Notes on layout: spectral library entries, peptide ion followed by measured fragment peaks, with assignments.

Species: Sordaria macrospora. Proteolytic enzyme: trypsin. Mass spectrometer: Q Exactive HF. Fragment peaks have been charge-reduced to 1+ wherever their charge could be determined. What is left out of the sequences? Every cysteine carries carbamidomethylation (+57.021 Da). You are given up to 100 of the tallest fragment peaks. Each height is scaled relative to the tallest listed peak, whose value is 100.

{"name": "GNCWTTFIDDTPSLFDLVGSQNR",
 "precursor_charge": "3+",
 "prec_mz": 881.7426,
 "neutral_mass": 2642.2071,
 "mz_values": [185.092,185.166,189.099,201.124,217.083,221.129,229.119,231.062,233.166,249.124,261.160,263.104,272.136,280.166,289.163,298.176,310.159,319.124,327.168,332.105,332.161,344.146,347.118,376.186,417.216,427.177,445.192,445.247,490.185,491.216,498.182,504.254,528.219,542.262,543.264,544.255,553.299,554.296,560.273,561.275,592.258,602.212,611.266,619.229,624.315,629.276,643.312,660.343,662.331,666.849,667.360,673.361,685.242,693.289,702.272,703.263,720.280,758.335,759.325,766.381,773.429,776.339,794.352,831.333,832.318,849.338,850.318,867.335,871.423,872.405,888.454,891.377,944.414,945.402,962.407,970.471,980.430,986.445,1004.453,1018.501,1035.523,1037.541,1071.522,1148.616,1151.541,1235.636,1293.516,1294.495,1311.519,1314.678,1332.690,1477.597,1663.782],
 "intensity_values": [5,2,2,3,1,2,2,2,3,2,2,3,3,6,4,4,3,2,2,18,2,2,3,6,5,4,2,2,2,2,2,20,2,3,3,4,3,6,14,100,5,1,4,4,2,3,3,48,2,6,4,3,1,1,2,2,3,3,2,2,27,5,2,2,4,3,3,3,3,2,37,2,2,2,5,2,4,2,3,2,37,3,1,5,1,7,1,1,2,4,27,2,3],
 "ann": ["internal PS","","","internal SL","internal DT","internal TF-CO","internal ID","internal DD","internal FI-CO","internal TF","internal FI","internal FD","y2-NH3","internal PSL-H2O","y2","internal PSL","","internal CW-CO","","b3","","internal IDD","internal CW","internal FID","y3","","internal IDDT","internal PSLF","","internal FIDD","","y4","","","y5-H2O","","","","internal PSLFD","y5","","","","b5","","","y6-NH3","y6","","y12++","","","","","b6-H2O","","b6","","","y14-NH3++","y7","","","","","b7-H2O","b7-NH3","","y8-NH3","","y8","","","","","","b8","","","y9-NH3","y9","","","y10","","y11","b11-H2O","b11-NH3","b11","y12-H2O","y12","b13-H2O","y15"]}
Certainty: 99%

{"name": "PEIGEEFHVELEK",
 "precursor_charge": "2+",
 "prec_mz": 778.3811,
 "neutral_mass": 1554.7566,
 "mz_values": [110.072,120.081,129.103,130.087,136.076,147.113,171.113,173.129,175.119,185.056,187.072,187.108,197.129,199.108,201.124,203.067,215.139,227.103,228.103,231.097,232.113,234.145,240.135,243.134,256.093,258.144,272.124,274.103,276.156,284.126,291.167,340.187,371.118,388.178,389.131,389.240,397.210,405.211,458.152,458.258,470.216,476.162,479.253,500.269,501.267,513.246,518.287,522.255,526.250,600.239,617.356,621.213,655.295,665.348,665.840,666.364,671.850,672.342,691.362,699.307,713.328,754.412,768.860,776.281,812.390,828.353,889.368,890.366,901.481,915.497,916.507,939.427,940.418,941.438,1030.522,1036.438,1038.478,1053.542,1070.485,1071.475,1078.543,1097.548,1140.568,1150.521,1159.558,1161.554,1165.599,1166.587,1167.530,1183.567,1216.587,1280.618,1329.670,1409.636,1440.707,1458.701,1458.722,1519.729,1537.732,1555.758],
 "intensity_values": [13,5,16,12,11,21,3,8,9,3,3,3,4,47,8,6,7,100,8,5,5,5,6,4,12,8,4,12,9,3,9,14,7,3,11,8,4,14,9,4,4,7,3,4,6,4,21,3,4,4,11,4,3,18,9,11,6,4,3,6,5,15,3,7,8,6,4,6,13,4,19,6,3,15,12,10,7,8,6,3,5,3,3,5,7,5,4,4,20,6,53,11,34,3,8,5,5,8,8,76],
 "ann": ["imm(H)","imm(F)","y1-H2O","y1-NH3","","y1","internal IG","","","","internal GE","","","a2","","","internal EI-CO","b2","","","","","","internal EI","","y2-H2O","","","y2","","","b3","","","","y3","b4","","","","b8++","","","y4-H2O","","internal EFHV","y4","","b5","","y5","","b6","y11++","","","","","","","","y6","","","","","","","y7","","","b8","","","y8","","b9","","","","","","","","y9","","","","b10","","y10","b11","y11","","y12-H2O","y12","","","","parent"]}
Certainty: 99%

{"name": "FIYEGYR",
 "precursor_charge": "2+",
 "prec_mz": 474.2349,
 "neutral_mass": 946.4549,
 "mz_values": [70.066,72.082,74.061,84.045,84.081,86.097,87.056,88.040,101.072,102.056,110.072,112.087,115.087,116.071,120.081,129.103,130.065,130.086,136.076,143.118,145.061,147.113,157.134,158.093,159.078,159.092,161.093,170.061,171.113,173.129,175.119,187.072,189.088,193.097,197.130,199.181,201.124,207.113,215.140,221.093,222.528,233.165,234.145,235.108,249.161,261.160,265.119,288.205,293.113,310.175,321.157,336.692,338.182,344.165,350.137,378.177,395.204,409.220,418.241,428.250,476.259,485.201,486.235,507.222,519.294,524.245,533.294,582.304,583.309,585.312,595.296,647.373,652.267,669.300,670.286,687.311,705.359,711.351,712.357,783.390,800.401,801.393],
 "intensity_values": [13,13,6,4,8,81,1,1,1,6,6,1,2,1,78,9,2,4,43,3,1,8,1,5,1,9,3,1,1,4,27,1,1,2,2,4,4,13,3,1,1,83,2,3,2,11,5,1,5,2,3,1,3,1,3,5,26,7,1,2,1,1,1,2,3,17,5,3,5,4,5,1,2,1,5,100,3,1,7,4,6,2],
 "ann": ["","","","imm(E-H2O)","","imm(L/I)","","","","imm(E)","","imm(R-NH3)","","","imm(F)","","","","imm(Y)","","","","","y1-NH3","internal EG-CO","","","","","","y1","internal EG","","internal GY-CO","","","","","","internal GY","","a2","","","","b2","internal YE-CO","","internal YE","","y2-NH3","","y2","","internal YEG","y3-NH3","y3","","","","","","","y4-NH3","","y4","","","","","","","","y5-H2O","y5-NH3","y5","","","","","y6",""]}
Certainty: 99%

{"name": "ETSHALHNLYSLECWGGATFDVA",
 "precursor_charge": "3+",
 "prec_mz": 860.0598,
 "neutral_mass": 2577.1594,
 "mz_values": [187.108,189.124,197.129,201.124,211.145,212.104,215.103,215.140,219.150,221.129,229.120,235.109,243.134,247.145,248.160,249.123,254.151,263.104,287.134,290.081,298.118,316.129,319.122,358.163,364.150,376.187,403.163,410.172,435.192,455.192,464.231,488.250,490.194,502.254,509.240,526.225,531.219,549.228,630.332,639.307,662.337,728.398,728.889,735.311,752.394,776.370,820.362,851.456,872.403,876.409,890.413,904.444,904.922,970.478,978.441,978.963,985.478,1000.456,1003.501,1004.491,1018.510,1036.505,1089.541,1093.545,1138.561,1146.575,1148.550,1150.579,1166.566,1167.573,1168.556,1235.583,1236.559,1253.578,1253.594,1259.654,1348.663,1366.659,1455.754,1477.706,1495.723,1495.742,1512.800,1564.737,1623.827,1637.736,1641.842,1655.727,1655.750,1769.793,1827.933,1841.840,1864.851,1898.843,1937.888,1940.918,2027.890,2070.031,2109.946,2331.125],
 "intensity_values": [22,17,7,10,7,6,10,8,60,13,9,9,13,45,10,12,11,22,9,10,7,8,10,7,32,11,7,29,7,5,8,9,6,13,21,9,11,6,7,10,57,11,7,9,18,13,9,13,15,6,27,18,8,11,9,28,6,6,16,7,12,8,6,8,6,59,10,7,10,21,7,49,7,5,20,28,37,10,17,12,49,14,100,18,9,15,29,6,38,15,41,13,14,17,8,7,13,7,12,29],
 "ann": ["","y2","","","","","","","","","","","","","","","","","internal GGAT","","","","","","internal TFD","","internal LEC","","internal ATFD","b4","","","internal SLEC","b9++","","b5","","","","b6","","","","","","b7","","","b8-H2O","","b8","","","","b17++","","b9-H2O","","b9","","","","","","a10","","b10-H2O","","b10","","","b11-H2O","b11-NH3","","b11","","b12-H2O","b12","","b13-H2O","b13","","","","","b14-H2O","","","b14","","","b15","","b16","b17-H2O","","","","b19-H2O",""]}
Certainty: 99%

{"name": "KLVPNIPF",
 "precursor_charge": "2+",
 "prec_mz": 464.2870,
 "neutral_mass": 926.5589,
 "mz_values": [69.071,70.066,72.082,74.061,84.045,84.082,86.097,87.056,91.058,101.072,101.108,102.055,104.053,110.072,115.087,120.081,129.103,130.087,136.076,147.113,166.061,166.086,167.056,167.081,169.170,171.149,175.120,183.113,183.150,184.109,185.165,197.129,197.166,199.108,200.140,203.120,211.145,212.103,213.160,217.083,217.134,219.640,223.155,224.177,227.103,228.135,230.129,231.113,240.135,242.187,245.129,249.124,263.140,280.166,297.193,311.172,313.261,323.245,325.188,339.165,341.256,348.191,349.083,359.029,361.027,376.223,394.238,408.262,409.318,424.256,425.865,426.195,431.087,447.254,454.339,456.251,467.300,496.299,520.278,535.327,538.368,548.263,549.344,552.351,566.364,578.295,587.319,612.387,637.439,647.423,648.411,654.374,661.347,665.436,759.457,856.506],
 "intensity_values": [1,77,21,1,6,15,42,2,1,4,2,2,1,4,1,13,10,2,2,3,1,2,1,3,1,2,4,2,9,3,14,1,3,1,6,2,1,53,3,1,4,2,1,2,2,2,1,2,2,2,2,1,100,3,4,4,2,9,36,4,18,3,2,4,11,2,2,3,3,3,2,2,5,3,3,2,2,1,1,3,1,1,2,10,4,1,1,3,5,1,4,2,1,18,2,20],
 "ann": ["","imm(P)","imm(V)","","","imm(K-NH3)","imm(L/I)","imm(N)","","","a1","","","","","imm(F)","","","","","","y1","","","","","","","","internal PN-CO","internal LV-CO","internal VP","","","internal NI-CO","","b4-NH3++","internal PN","internal LV","","","","","b2-H2O","","internal NI","","","","b2","y2-H2O","","y2","","","internal VPN","a3","b3-H2O","internal PNI","","b3","","","","","y3","","","","internal LVPN","","","","","","","","","","b5-NH3","","","","b5","","","y5","","a6","b6-H2O","b6-NH3","","","b6","",""]}
Certainty: 95%

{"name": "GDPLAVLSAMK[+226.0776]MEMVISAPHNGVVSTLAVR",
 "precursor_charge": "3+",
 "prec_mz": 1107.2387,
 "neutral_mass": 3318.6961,
 "mz_values": [235.119,270.109,274.187,282.182,310.159,343.161,345.224,353.256,355.198,381.250,383.193,387.166,410.220,426.234,454.231,458.308,466.340,486.221,494.334,522.294,525.309,553.299,557.258,559.358,567.316,576.830,594.288,615.262,617.257,644.289,646.390,666.383,693.358,745.460,746.307,753.417,757.374,775.330,806.445,810.470,817.346,824.454,844.535,845.373,888.416,901.551,904.369,948.387,955.495,958.453,976.401,987.479,1015.592,1017.415,1035.411,1047.447,1089.492,1116.506,1134.474,1135.462,1148.500,1152.652,1160.541,1183.126,1229.558,1232.678,1247.569,1248.629,1249.174,1249.700,1250.134,1291.642,1320.740,1360.647,1390.751,1407.772,1520.855,1619.923,1695.922,1750.969,1880.014,2011.048,2347.207,2365.235,2478.256,2480.242,2496.264,2550.278,2567.301,2617.314,2636.308,2654.336,2674.372,2750.394,2767.421,2847.516,2849.470,2866.490,2937.528,3147.658],
 "intensity_values": [2,7,2,19,19,3,3,6,4,14,6,2,2,2,35,2,2,6,7,2,2,39,4,2,3,4,3,3,3,6,8,18,4,8,4,7,4,3,3,2,2,4,2,3,3,11,4,2,2,3,2,2,12,2,4,2,3,5,3,2,2,5,2,6,3,4,4,8,10,100,2,2,22,2,3,52,37,11,3,14,15,31,2,2,3,2,3,3,31,2,9,59,2,7,52,2,2,22,12,5],
 "ann": ["internal PH","b3","y2","internal PLA","","","y3","","a4","internal PLAV","b4","","","a5","b5","y4","","internal MK[+226.0776]","internal PLAVL","","","b6","internal AMK[+226.0776]","y5","","y11++","","internal K[+226.0776]ME","","internal SAMK[+226.0776]","y6","b7","","y7","internal MK[+226.0776]ME","b8","","","b9-H2O","y16++","","b9","y8","","","y9","","","b10","","","","y10","","","","","","","","","y11","","y20++","","y12-NH3","","y21++","","y12","","","y13","","y14-NH3","y14","y15","y16","","y17","y18","y19","y20-H2O","y20","y21-H2O","","y21","y22-NH3","y22","","y23-H2O","y23","","y24-NH3","y24","","y25-NH3","y25","y26","y28"]}
Certainty: 90%